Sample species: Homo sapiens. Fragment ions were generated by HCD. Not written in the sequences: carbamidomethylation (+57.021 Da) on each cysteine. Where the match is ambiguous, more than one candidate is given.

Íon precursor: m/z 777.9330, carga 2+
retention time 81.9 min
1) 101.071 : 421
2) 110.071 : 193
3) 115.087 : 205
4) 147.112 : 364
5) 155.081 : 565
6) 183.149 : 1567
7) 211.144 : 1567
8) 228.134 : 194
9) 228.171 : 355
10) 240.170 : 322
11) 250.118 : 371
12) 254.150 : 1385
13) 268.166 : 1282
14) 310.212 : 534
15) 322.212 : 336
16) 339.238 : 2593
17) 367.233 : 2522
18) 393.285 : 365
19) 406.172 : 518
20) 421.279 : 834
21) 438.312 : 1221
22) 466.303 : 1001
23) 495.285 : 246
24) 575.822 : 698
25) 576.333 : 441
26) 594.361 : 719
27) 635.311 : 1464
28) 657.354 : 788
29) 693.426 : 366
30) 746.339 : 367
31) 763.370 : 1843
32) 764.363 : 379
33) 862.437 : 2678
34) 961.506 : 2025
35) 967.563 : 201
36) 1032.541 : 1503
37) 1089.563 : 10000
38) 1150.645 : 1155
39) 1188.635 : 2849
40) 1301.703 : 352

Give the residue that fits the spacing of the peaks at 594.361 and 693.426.
The peaks are 99.065 apart, matching valine (V) with residue mass 99.068.

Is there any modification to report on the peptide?
Negative.

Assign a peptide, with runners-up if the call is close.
{"VGPLVGAVVQGTNSTR": 0.99}

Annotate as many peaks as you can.
101.07 Imm-Q
155.08 internal-GP
183.15 internal-PL-CO
211.14 internal-PL
228.13 internal-VQ
254.15 b3
268.17 internal-GPL
310.21 internal-PLV
339.24 a4
367.23 b4
466.30 b5
594.36 b7
635.31 y6
693.43 b8
746.34 y7-NH3
763.37 y7
862.44 y8
961.51 y9
1032.54 y10
1089.56 y11
1188.64 y12

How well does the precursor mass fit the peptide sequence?
Compared with the calculated m/z (777.9336), the error amounts to -0.7 ppm.